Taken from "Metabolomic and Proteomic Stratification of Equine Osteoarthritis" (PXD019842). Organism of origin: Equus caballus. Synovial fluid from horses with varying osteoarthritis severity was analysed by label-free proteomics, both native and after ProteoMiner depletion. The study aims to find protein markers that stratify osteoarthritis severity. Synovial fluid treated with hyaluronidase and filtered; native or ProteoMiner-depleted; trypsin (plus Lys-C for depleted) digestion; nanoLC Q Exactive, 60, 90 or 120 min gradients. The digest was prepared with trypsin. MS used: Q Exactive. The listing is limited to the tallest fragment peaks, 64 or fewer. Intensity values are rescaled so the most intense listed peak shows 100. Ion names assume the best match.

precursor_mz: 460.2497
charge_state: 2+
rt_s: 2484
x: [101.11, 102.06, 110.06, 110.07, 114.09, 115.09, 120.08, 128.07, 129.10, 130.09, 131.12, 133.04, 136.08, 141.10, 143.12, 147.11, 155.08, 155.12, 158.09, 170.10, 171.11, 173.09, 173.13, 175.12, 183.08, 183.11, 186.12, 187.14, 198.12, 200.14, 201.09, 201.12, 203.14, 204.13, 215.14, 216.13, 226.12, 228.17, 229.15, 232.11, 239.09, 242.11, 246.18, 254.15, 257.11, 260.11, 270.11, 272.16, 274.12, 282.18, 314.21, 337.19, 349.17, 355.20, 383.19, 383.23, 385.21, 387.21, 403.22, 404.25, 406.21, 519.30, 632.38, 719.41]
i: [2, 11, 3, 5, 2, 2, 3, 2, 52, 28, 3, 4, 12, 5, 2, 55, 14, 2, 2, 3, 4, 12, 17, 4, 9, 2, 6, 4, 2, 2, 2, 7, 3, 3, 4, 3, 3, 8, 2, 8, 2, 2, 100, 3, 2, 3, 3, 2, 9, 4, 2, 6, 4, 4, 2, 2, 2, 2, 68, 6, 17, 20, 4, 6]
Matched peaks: 147.11: y1 +K | 246.18: y2 +V | 406.21: y3 +C[+57.0215] | 519.30: y4 +L | 632.38: y5 +L | 719.41: y6 +S | 201.09: b2 +EA | 129.10: y1-H2O | 130.09: y1-NH3 | 228.17: y2-H2O | 229.15: y2-NH3 | 183.08: b2-H2O | 270.11: b3-H2O | 383.19: b4-H2O | 102.06: a1 | 173.09: a2 | 173.13: internal SL-CO | 183.11: internal SL-H2O | 201.12: internal SL | 232.11: internal C[+57.0215]V-CO | 254.15: internal ASL-H2O | 260.11: internal C[+57.0215]V | 272.16: internal ASL | 274.12: internal LC[+57.0215] | 314.21: internal SLL | 387.21: internal LLC[+57.0215] | 101.11: immonium K | 133.04: immonium C(cam)
Match: EASLLC[+57.0215]VK - secure, 99%
Modifications: carbamidomethylation on C6
Elemental formula: C39H70N10O13S
Theoretical neutral mass: 918.4845 Da
Bonds covered: 6 of 7
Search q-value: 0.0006
Source protein: Endosialin (CD248, A0A3Q2HA78)
Residues: 208-215
Taxon: Equus caballus
Measured neutral mass: 918.485 Da
Stretches of unproven order: E1-A2